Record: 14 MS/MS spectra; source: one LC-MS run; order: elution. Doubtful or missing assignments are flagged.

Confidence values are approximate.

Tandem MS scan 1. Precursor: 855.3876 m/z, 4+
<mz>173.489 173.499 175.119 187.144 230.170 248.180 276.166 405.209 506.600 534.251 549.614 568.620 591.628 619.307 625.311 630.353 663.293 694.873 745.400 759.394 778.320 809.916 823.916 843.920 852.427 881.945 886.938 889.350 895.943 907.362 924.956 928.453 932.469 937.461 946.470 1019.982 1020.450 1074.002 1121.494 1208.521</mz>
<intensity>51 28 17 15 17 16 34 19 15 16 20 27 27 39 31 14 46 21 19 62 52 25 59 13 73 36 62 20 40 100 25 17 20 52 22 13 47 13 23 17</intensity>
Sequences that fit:
1) (tmt)-K(tmt)REEEEEEEGSTM(ox)N(deam)GSTIEDEEETR 85%
2) another sequence or form 15%
Error: -1.2 ppm
Interpreted peaks:
907.36 y7+
852.43 b10++
886.94 b11-H2O++
759.39 b8++
823.92 b9++
937.46 b12-H2O++
778.32 y6+
1020.45 y8+
663.29 y5+
895.94 b11++
276.17 y2+
568.62 b10+++
1121.49 y9+
946.47 b12++
694.87 b7++
549.61 b9+++
889.35 y7-H2O+
405.21 y3+
230.17 whole tag
175.12 y1+
1208.52 y10+
534.25 y4+
506.60 b8+++
630.35 b6++
843.92 b10-NH3++
1019.98 b13++

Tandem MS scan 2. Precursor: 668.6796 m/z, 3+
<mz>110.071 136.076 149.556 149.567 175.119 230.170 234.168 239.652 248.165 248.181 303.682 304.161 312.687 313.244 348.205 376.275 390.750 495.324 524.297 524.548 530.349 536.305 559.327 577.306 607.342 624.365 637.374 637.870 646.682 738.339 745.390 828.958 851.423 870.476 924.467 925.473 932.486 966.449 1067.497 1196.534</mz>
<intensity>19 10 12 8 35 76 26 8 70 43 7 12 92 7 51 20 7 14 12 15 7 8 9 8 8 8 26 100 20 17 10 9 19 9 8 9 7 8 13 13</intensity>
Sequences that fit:
1) (tmt)-KHEAIETDIAAYEER 98%
Error: +0.3 ppm
Interpreted peaks:
312.69 b3++
230.17 whole tag
248.17 b2++
348.21 b4++
175.12 y1+
110.07 imm H
851.42 y7+
738.34 y6+
495.32 b2+
1067.50 y9+
1196.53 y10+
304.16 y2+
136.08 imm Y
239.65 b2-NH3++
607.34 b3-NH3+
624.37 b3+
577.31 b8++
966.45 y8+
303.68 b3-H2O++

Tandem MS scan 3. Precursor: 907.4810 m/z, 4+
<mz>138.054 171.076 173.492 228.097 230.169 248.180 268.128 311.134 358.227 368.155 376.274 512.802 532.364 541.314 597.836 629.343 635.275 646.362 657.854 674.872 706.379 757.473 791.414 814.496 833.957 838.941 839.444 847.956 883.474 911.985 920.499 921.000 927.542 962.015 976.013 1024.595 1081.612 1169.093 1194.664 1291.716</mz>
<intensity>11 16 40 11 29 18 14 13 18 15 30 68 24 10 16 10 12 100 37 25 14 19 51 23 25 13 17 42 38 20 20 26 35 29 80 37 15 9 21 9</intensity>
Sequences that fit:
1) (tmt)-GAP(ox)GEK(tmt)GEGGPP(ox)GIAGQP(ox)GGTGPP(ox)GPP(ox)GPQGVK(tmt) 65%
2) another sequence or form 35%
Interpreted peaks:
646.36 y11++
976.01 b17++
512.80 y8++
791.41 b13++
847.96 b14++
883.47 b15++
1024.60 y8+
657.85 b10++
927.54 y7+
376.27 y1+
230.17 whole tag
674.87 y12++
532.36 y3+
814.50 y6+
1194.66 y10+
911.99 b16++
757.47 y5+
358.23 b2+
839.44 b14-NH3++
171.08 P(ox)G internal
597.84 y10++
1081.61 y9+
706.38 b11++
268.13 GPP(ox) internal
838.94 y16++
228.10 P(ox)GG internal
629.34 b9++
541.31 y9++
1291.72 y11+

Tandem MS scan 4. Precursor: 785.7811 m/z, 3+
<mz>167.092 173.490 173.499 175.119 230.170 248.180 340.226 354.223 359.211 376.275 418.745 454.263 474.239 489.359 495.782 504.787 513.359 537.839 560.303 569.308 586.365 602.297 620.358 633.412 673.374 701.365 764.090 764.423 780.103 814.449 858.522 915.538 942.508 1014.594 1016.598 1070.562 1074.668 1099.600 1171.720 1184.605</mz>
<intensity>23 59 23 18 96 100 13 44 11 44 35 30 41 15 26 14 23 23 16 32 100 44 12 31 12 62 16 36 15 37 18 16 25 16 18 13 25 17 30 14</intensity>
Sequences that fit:
1) (tmt)-EDQVLQQNPPK(tmt)FD(-h2o)K(tmt) 90%
Error: +0.5 ppm
Interpreted peaks:
586.37 y6++
230.17 whole tag
701.37 b4+
602.30 b3+
376.28 y1+
474.24 b2+
814.45 b5+
1171.72 y6+
942.51 b6+
1074.67 y5+
537.84 y5++
780.10 prec-NH3+++
1184.61 b8+
1070.56 b7+
620.36 y3+
673.37 a4+
359.21 b1+

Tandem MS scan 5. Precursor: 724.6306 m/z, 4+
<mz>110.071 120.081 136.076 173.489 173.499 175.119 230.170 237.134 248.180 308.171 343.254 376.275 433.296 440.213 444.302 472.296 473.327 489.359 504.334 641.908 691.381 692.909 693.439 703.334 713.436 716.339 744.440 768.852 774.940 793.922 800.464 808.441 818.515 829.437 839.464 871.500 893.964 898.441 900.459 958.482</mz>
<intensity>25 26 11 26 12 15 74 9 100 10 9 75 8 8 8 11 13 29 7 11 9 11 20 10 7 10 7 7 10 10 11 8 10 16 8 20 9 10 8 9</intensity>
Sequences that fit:
1) VHAIQC(cam)DVRDPNMVQNTVSELIK(tmt) 90%
Error: -0.4 ppm
Interpreted peaks:
376.28 y1+
230.17 whole tag
489.36 y2+
110.07 imm H
703.33 b12++
818.52 y5+
308.17 b3+
237.13 b2+
691.38 y16+++
768.85 b13++

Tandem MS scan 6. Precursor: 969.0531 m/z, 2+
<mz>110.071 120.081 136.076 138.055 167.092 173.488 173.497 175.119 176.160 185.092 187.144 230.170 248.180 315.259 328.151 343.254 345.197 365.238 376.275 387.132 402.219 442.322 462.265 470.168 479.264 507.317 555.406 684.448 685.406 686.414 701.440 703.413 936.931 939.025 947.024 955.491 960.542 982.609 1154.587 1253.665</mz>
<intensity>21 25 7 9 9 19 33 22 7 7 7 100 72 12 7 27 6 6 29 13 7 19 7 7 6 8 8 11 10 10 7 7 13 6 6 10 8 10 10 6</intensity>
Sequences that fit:
1) (tmt)-LVLEVAQH(cam)LGESTVR 70%
2) another sequence or form 30%
Interpreted peaks:
230.17 whole tag
343.25 b1+
175.12 y1+
110.07 imm H
442.32 b2+
315.26 a1+
684.45 b4+
955.49 y8+
1154.59 y10+
982.61 b7+
555.41 b3+
960.54 prec-NH3++
462.27 y4+
1253.67 y11+

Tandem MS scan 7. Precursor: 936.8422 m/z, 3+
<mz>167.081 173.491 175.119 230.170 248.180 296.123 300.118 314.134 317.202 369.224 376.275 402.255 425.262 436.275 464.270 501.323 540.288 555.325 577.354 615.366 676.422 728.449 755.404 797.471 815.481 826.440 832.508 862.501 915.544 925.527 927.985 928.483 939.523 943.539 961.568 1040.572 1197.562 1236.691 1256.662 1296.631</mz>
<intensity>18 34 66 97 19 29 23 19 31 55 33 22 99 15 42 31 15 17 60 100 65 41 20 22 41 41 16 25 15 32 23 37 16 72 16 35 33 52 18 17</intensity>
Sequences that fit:
1) (tmt)-SFLVWVNEEDHLRVISM(ox)EK(tmt) with an M+3 precursor 90%
Species: Sus scrofa
Interpreted peaks:
230.17 whole tag
676.42 b4+
577.35 b3+
464.27 b2+
928.48 b13++ iso1
376.28 y1+
317.20 b1+
862.50 b5+
927.99 b13++
961.57 b6+
436.28 a2+

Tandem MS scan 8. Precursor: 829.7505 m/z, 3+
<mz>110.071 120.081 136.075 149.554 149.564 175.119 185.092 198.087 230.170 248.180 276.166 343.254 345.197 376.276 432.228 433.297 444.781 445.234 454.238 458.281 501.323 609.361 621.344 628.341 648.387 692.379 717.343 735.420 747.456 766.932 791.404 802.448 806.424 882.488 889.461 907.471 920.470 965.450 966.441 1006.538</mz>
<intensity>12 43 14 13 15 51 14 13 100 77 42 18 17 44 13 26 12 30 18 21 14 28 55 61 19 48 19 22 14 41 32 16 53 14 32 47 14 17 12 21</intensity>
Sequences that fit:
1) (tmt)-DLYANTVLSGGSTM(cam)YPGIADR 70%
2) another sequence or form 30%
Interpreted peaks:
230.17 whole tag
628.34 y6+
621.34 b3+
806.42 b5+
175.12 y1+
692.38 b4+
907.47 b6+
889.46 b6-H2O+
791.40 y7+
1006.54 b7+
458.28 b2+
345.20 b1+
136.08 imm Y

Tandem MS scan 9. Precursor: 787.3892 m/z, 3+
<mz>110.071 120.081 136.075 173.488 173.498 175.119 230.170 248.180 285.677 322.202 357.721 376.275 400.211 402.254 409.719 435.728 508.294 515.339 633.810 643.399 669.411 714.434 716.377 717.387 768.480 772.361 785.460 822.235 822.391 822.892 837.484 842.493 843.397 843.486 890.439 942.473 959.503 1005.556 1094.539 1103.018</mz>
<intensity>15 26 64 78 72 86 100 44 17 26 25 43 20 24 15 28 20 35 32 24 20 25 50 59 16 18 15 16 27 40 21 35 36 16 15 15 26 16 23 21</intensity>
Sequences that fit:
1) (tmt)-GTGGVDTAAVADVYDISNIDR and a sodium ion in place of a proton (+21.982 Da), position not fixed by the fragments 40%
2) another sequence or form 60%
Interpreted peaks:
230.17 whole tag
175.12 y1+
136.08 imm Y
717.39 y6+
716.38 b6+
822.89 y15++
959.50 b9+
1094.54 y9+
772.36 y14++

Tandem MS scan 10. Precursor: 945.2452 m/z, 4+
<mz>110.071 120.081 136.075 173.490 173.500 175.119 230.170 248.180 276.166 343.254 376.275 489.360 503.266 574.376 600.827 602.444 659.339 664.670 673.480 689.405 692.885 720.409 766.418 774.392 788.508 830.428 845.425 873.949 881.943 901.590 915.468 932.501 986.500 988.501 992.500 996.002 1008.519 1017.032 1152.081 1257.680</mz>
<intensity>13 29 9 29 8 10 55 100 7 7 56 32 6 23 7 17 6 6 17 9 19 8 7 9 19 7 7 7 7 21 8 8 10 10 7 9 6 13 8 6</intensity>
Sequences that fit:
1) (tmt)-TGDK(tmt)PHM(ox)QTYEIDLNNC(cam)GPMVLDALIK(tmt) with an M+1 precursor 70%
2) (tmt)-TGDK(tmt)P(ox)HMQTYEIDLNNC(cam)GPMVLDALIK(tmt) with an M+1 precursor 10%
3) another sequence or form 20%
Interpreted peaks for the leading candidate:
376.28 y1+
230.17 whole tag
489.36 y2+
901.59 y6+
788.51 y5+
673.48 y4+
602.44 y3+
110.07 imm H
996.00 b13++
136.08 imm Y
881.94 b11++
503.27 b3+

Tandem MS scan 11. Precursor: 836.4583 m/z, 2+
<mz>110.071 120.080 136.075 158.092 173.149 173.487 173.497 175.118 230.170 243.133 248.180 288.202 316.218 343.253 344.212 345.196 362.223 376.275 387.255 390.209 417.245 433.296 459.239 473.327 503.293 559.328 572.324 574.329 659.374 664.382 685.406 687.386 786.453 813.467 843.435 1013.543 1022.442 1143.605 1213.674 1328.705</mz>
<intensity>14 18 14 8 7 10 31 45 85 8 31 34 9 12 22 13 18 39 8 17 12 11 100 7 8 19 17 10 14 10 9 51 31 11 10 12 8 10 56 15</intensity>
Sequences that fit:
1) (tmt)-NN(deam)LLQAELEELR 99%
Error: -1.3 ppm
Interpreted peaks:
459.24 b2+
230.17 whole tag
1213.67 y10+
175.12 y1+
288.20 y2+
344.21 b1+
572.32 b3+
1328.71 y11+
659.37 y5+
1013.54 b7+
417.25 y3+
813.47 b5+
316.22 a1+
685.41 b4+
243.13 EL internal
158.09 y1-NH3+

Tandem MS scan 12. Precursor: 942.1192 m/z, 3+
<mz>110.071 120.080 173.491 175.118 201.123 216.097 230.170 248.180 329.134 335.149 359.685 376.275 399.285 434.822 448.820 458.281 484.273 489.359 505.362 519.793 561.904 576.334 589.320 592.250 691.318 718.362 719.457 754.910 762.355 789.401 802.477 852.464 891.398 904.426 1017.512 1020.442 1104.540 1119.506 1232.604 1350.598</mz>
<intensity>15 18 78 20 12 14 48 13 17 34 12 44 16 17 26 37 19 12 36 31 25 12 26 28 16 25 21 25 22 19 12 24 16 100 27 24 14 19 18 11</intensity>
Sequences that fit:
1) (tmt)-TGSGAADDSLLEQAHNAIGDYFADR with an M+1 precursor 55%
2) another sequence or form 45%
Interpreted peaks:
904.43 b8+
230.17 whole tag
175.12 y1+
789.40 b7+
120.08 imm F
110.07 imm H
1104.54 b10+

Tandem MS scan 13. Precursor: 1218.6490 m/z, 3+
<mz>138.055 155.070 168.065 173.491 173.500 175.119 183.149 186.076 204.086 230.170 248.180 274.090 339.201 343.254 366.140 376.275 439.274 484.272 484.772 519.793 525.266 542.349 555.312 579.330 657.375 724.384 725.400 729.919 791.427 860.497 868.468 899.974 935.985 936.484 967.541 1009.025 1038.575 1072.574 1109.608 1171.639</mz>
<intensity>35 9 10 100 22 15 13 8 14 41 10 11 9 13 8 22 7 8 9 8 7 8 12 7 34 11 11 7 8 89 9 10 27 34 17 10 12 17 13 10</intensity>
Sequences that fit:
1) (tmt)-ALQDPNVAAFM(ox)VEPIQGEAGVVVPDPGYLVGVR with an M+1 precursor 75%
2) (tmt)-ALQDPNVAAFMVEP(ox)IQGEAGVVVPDPGYLVGVR with an M+1 precursor 10%
Interpreted peaks for the leading candidate:
860.50 y8+
230.17 whole tag
657.38 b4+
1072.57 y10+
967.54 b7+
175.12 y1+
1109.61 b9+
1038.58 b8+
1171.64 y11+
868.47 b6+
339.20 PIQ internal
542.35 b3+
525.27 PIQGE internal

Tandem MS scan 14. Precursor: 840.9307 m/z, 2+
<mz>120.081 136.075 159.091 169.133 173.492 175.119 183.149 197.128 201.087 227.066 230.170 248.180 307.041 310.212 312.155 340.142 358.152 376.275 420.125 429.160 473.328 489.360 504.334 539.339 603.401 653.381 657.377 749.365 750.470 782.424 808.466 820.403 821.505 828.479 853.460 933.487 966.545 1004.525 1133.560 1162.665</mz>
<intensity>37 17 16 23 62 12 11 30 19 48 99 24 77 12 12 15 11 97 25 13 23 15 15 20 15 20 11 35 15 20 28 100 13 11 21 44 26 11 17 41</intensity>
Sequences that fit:
1) (tmt)-AAFDDAIAELDTLS 70%
2) another sequence or form 30%
Interpreted peaks:
820.40 b6+
230.17 whole tag
933.49 b7+
120.08 imm F
749.37 b5+
1133.56 b9+
1004.53 b8+

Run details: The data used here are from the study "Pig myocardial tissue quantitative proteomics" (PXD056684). Taxonomy: Sus scrofa domesticus. Myocardial proteins were digested with trypsin on 30K filters and labelled with TMT10plex. Peptides were separated on a 50 cm C18 nano-column with a 300 min gradient and analysed on an Orbitrap Fusion by DDA with HCD fragmentation. The sample: strain: Large White; material: myocardial tissue. Protease: trypsin. Spectra from Orbitrap Fusion, fragmentation method HCD.